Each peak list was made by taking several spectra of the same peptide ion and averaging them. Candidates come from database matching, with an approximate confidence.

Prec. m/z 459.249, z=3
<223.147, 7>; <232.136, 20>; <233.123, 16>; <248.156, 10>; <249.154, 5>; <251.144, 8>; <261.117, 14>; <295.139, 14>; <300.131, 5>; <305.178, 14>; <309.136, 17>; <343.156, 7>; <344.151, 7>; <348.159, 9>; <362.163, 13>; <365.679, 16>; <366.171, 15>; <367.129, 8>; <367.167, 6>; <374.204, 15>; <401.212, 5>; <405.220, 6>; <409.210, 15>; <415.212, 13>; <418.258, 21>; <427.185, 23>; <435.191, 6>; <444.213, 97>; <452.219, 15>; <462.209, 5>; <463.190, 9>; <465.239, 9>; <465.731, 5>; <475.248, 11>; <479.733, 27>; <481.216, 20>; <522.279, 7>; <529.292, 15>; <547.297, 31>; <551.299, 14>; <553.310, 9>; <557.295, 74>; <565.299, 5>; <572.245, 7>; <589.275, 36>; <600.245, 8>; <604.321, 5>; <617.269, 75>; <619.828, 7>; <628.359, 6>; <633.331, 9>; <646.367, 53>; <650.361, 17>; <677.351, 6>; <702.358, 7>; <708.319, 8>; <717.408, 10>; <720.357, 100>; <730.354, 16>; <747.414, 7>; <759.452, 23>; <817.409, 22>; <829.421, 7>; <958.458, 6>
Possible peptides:
1. HLDNHLVEIGTK | confident
Mods: none | Matched intensity: 43% | Bond coverage: 9 of 11 | Residues whose order the peaks leave open: N4-H5, T11-K12
Annotated peaks: b_5 = 617.269 | y_6 = 646.367 | a_5 = 589.275 | y_5 = 547.297 | b_8(2+) = 479.733 | y_7 = 759.452 | y_4 = 418.258 | b_5(2+) = 309.136 | b_6(2+) = 365.679 | b_6 = 730.354 | y_5-18 = 529.292 | b_3 = 366.171 | y_3 = 305.178 | b_7(2+) = 415.212 | y_2 = 248.156 | b_4-17 = 463.190 | b_3-18 = 348.159 | b_2 = 251.144 | int. DNH = 367.129 | b_5-17 = 600.245 | y_11(2+) = 619.828 | int. LDN = 343.156 | a_6 = 702.358 | b_7 = 829.421 | b_8 = 958.458 | y_6-18 = 628.359 | b_4-18 = 462.209 | b_5-18(2+) = 300.131

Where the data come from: Biological source: Zea mays. How were the ions fragmented? By CID.